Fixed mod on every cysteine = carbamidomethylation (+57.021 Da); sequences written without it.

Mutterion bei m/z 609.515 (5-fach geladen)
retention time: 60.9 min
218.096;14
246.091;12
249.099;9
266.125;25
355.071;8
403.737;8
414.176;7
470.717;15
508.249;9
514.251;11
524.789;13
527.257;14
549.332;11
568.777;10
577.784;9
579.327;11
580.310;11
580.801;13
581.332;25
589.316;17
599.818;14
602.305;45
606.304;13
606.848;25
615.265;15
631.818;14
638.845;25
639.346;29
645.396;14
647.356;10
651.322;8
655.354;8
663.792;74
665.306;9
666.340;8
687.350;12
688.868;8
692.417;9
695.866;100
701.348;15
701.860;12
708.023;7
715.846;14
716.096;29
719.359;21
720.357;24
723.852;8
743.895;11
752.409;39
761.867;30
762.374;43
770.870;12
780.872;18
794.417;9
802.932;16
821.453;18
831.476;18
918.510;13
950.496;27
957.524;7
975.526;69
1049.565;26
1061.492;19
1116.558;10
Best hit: HQPDHPDLLTGDLTLNDIM(ox)TRVNAGRK, probability 99%
Molecular formula: C128H211N41O43S | Intensity explained: 45% | From protein: Nuclear factor related to kappa-B-binding protein (NFRKB, Q6P4R8) | Protein positions: 270-296 | Order taken from the database: H1-Q2, P3-H5, P6-D7, G11-L13, M19-K27
Peak identities: 249.099 is b2-NH3+; 266.125 is b2+; 414.176 is b7++; 470.717 is b8++; 514.251 is b14+++; 524.789 is y9++; 527.257 is b9++; 549.332 is y10-CH4SO++; 568.777 is b10-H2O++; 577.784 is b10++; 581.332 is y10++; 606.848 is y11-CH4SO++; 615.265 is b5+; 638.845 is y11++; 639.346 is y11++ isotope; 687.350 is y12-NH3++; 695.866 is y12++; 720.357 is b13++; 743.895 is y13-NH3++; 752.409 is y13++; 761.867 is b14-H2O++; 762.374 is b14-H2O++ isotope; 770.870 is b14++; 794.417 is y14-NH3++; 802.932 is y14++

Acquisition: The sample was sourced from Homo sapiens. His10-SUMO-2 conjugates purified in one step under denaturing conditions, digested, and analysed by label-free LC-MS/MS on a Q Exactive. Conditions of this sample: strain: U2OS; treatment: hydroxyurea; time: 24 h; extract: His10-SUMO-2 conjugate purification (denaturing). Peptides were generated by digestion with trypsin. Fragmentation was done with HCD.